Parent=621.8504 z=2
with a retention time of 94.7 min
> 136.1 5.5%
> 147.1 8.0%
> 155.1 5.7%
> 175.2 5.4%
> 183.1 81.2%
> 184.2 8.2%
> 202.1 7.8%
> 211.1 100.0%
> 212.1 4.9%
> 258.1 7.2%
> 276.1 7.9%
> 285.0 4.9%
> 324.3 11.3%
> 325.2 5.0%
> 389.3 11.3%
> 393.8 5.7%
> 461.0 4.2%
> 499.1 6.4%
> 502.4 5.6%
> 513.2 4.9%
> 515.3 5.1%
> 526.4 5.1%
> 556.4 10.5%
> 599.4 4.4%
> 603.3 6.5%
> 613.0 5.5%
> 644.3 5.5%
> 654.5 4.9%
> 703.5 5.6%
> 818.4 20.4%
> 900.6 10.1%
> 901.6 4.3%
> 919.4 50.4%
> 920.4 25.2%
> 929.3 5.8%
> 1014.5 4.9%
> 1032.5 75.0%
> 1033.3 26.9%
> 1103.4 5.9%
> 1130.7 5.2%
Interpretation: (+26.02)-IALTDNSLIEK
Conf.: good
Mods: an acetaldehyde adduct on the N-terminus
Theoretical neutral mass: 1241.6867 Da
Matched intensity: 78%
Backbone bonds with an ion: 10 of 10
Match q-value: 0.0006
Taxon: Danio rerio
Neutral mass: 1241.686 Da
Fragment assignments: 147.1 (y1) | 183.1 (a2) | 211.1 (b2) | 258.1 (y2-18) | 276.1 (y2) | 324.3 (b3) | 389.3 (y3) | 502.4 (y4) | 613.0 (precursor-18^2) | 654.5 (b6) | 703.5 (y6) | 818.4 (y7) | 919.4 (y8) | 920.4 (y8+i) | 1014.5 (y9-18) | 1032.5 (y9) | 1033.3 (y9+i) | 1103.4 (y10)

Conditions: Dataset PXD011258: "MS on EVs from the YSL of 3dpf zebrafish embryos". Species of origin: Danio rerio. The sample: material: extracellular vesicles. The peptides result from digestion with trypsin. Recorded with HCD fragmentation (instrument: LTQ Orbitrap). Fragment m/z values are accurate only to about 0.5.